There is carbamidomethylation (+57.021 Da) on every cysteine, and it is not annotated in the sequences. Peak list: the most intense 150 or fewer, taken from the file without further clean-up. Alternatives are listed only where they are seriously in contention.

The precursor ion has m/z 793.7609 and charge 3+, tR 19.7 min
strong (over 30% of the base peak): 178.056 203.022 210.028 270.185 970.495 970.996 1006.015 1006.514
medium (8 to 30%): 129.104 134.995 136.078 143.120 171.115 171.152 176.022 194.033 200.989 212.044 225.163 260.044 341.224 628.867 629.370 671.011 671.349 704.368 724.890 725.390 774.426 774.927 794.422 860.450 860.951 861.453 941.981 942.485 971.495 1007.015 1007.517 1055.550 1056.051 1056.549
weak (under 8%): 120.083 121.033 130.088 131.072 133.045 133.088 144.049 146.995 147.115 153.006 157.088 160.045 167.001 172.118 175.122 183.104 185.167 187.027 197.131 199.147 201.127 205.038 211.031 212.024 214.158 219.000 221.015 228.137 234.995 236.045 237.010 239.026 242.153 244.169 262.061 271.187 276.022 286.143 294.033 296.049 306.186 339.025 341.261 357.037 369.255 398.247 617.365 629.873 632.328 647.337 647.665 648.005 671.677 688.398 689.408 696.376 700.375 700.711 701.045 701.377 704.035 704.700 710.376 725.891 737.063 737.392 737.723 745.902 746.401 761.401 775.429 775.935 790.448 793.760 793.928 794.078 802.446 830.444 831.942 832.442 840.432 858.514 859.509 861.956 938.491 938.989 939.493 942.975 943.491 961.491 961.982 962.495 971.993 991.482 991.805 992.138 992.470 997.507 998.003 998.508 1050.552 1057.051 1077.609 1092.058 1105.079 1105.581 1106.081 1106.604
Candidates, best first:
- VAVVAGYGDVGKGCAQALRGFGAR (90%)
Chemical formula: C103H167N33O30S
Theoretical neutral mass: 2378.2277 Da
Explained intensity: 48%
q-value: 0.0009
Measured neutral mass: 2378.261 Da
Stretches of unproven order: V1-A2, G13-A23
Fragment ions: Imm-F = 120.083; Imm-C(cam) = 133.045; Imm-Y = 136.078; a2 = 143.120; b2 = 171.115; b2 13C = 172.118; y1 = 175.122; internal-VAG = 228.137; b3 = 270.185; b3 13C = 271.187; internal-AVVA = 341.224; a4 = 341.261; b4 = 369.255; y12++ = 632.328; y13++ = 696.376; y21+++ = 704.035; y21+++ 13C = 704.368; y21+++ 13C2 = 704.700; y14++ = 724.890; y14++ 13C = 725.390; y14++ 13C2 = 725.891; y22+++ = 737.063; y22+++ 13C = 737.392; y22+++ 13C2 = 737.723; y15++ = 774.426; y15++ 13C = 774.927; y15++ 13C2 = 775.429; y15++ 13C3 = 775.935; p+++ = 793.760; y16++ = 831.942; y16++ 13C = 832.442; y17++ = 860.450; y17++ 13C = 860.951; y17++ 13C2 = 861.453; y17++ 13C3 = 861.956; y18++ = 941.981; y18++ 13C = 942.485; y19-H2O++ = 961.491; y19++ = 970.495; y19++ 13C = 970.996; y19++ 13C2 = 971.495; y19++ 13C3 = 971.993; y20-NH3++ = 997.507; y20-NH3++ 13C = 998.003; y20-NH3++ 13C2 = 998.508; y20++ = 1006.015; y20++ 13C = 1006.514; y20++ 13C2 = 1007.015; y20++ 13C3 = 1007.517; y21++ = 1055.550; y21++ 13C = 1056.051; y21++ 13C2 = 1056.549; y21++ 13C3 = 1057.051; y22++ = 1105.079; y22++ 13C = 1105.581; y22++ 13C2 = 1106.081

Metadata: Sample: Mus musculus. Sample details: material: testis lysate; treatment: immunoprecipitation with anti-SMG7. Digestion protease: trypsin. Instrument and fragmentation method: LTQ Orbitrap Elite, HCD.